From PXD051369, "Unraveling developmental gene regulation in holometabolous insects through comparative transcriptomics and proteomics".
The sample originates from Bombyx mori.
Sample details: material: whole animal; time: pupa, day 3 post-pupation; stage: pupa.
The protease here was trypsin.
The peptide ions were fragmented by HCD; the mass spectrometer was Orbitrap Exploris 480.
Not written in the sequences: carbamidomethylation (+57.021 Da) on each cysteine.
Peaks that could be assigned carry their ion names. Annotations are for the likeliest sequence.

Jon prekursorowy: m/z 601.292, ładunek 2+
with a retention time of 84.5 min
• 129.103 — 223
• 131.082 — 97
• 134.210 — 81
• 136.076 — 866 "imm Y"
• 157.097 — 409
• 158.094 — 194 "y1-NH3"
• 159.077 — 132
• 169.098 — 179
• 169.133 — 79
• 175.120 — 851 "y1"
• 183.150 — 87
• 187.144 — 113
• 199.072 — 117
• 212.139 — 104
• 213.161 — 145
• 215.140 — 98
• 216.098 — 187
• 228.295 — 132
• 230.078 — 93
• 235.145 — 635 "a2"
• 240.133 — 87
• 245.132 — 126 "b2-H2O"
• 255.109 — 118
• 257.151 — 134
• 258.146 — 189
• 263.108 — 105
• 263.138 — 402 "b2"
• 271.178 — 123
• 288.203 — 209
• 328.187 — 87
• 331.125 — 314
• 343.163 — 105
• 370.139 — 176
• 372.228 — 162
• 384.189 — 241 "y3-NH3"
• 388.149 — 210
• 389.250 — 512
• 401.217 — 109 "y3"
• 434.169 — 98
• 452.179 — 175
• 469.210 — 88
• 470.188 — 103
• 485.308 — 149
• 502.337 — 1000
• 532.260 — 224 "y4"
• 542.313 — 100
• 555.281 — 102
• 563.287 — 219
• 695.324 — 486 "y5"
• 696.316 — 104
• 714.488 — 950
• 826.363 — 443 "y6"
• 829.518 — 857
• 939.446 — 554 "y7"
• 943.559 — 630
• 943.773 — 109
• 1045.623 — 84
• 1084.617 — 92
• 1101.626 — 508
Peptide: VYLMYMPER
Match confidence: firm
Other candidates: nothing close
Mods: none
Calculated monoisotopic mass: 1200.5671 Da
Backbone bonds with an ion: 6 of 8
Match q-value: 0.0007
Stretches of unproven order: V1-Y2, P7-E8
Likely co-fragmented peptide: VGTNDIVLTLR, 2+, precursor 600.85. Ions: 157.10 (b2), 258.15 (b3), 288.20 (y2), 389.25 (y3), 502.34 (y4), 714.49 (y6), 829.52 (y7), 943.56 (y8), 1101.63 (y10)